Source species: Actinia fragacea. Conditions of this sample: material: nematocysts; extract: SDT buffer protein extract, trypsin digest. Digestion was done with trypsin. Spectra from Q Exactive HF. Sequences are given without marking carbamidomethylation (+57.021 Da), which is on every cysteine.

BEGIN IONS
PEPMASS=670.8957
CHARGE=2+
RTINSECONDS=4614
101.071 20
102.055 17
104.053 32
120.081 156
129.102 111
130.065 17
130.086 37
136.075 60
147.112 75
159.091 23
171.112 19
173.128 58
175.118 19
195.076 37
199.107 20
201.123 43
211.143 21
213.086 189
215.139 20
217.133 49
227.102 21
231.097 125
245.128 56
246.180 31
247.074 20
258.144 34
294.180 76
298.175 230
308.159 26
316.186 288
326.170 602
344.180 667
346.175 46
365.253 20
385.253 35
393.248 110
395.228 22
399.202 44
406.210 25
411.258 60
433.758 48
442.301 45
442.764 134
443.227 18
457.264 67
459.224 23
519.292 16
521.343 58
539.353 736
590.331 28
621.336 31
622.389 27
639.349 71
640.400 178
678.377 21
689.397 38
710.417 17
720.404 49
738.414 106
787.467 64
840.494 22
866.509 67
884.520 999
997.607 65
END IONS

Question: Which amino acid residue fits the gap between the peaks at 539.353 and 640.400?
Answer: Observed difference: 101.047. Matching residue: threonine (T). Residue mass: 101.048.

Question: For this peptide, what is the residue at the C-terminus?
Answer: K (lysine).

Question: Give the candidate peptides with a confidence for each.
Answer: (+42.01)-TSLLPFTPPVVK
Probability correct: 99%
Close rivals: none found

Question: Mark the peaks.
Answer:
120.081: imm(F)
129.102: y_1-H2O
130.086: y_1-NH3
147.112: y_1
171.112: internal TP-CO
173.128: internal SL-CO
199.107: internal TP
201.123: internal SL
211.143: internal LP
213.086: b_2-H2O
217.133: internal PF-CO
231.097: b_2
245.128: internal PF
246.180: y_2
294.180: internal PPV
316.186: a_3
326.170: b_3-H2O
344.180: b_3
346.175: internal PFT
393.248: internal PPVV
395.228: internal TPPV
411.258: internal SLLP
433.758: y_8-H2O++
442.301: y_4
442.764: y_8++
443.227: internal PFTP
457.264: b_4
539.353: y_5
622.389: y_6-H2O
639.349: internal PFTPPV
640.400: y_6
787.467: y_7
866.509: y_8-H2O
884.520: y_8
997.607: y_9

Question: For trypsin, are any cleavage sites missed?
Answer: There are none.

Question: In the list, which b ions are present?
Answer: b2, b3 and b4.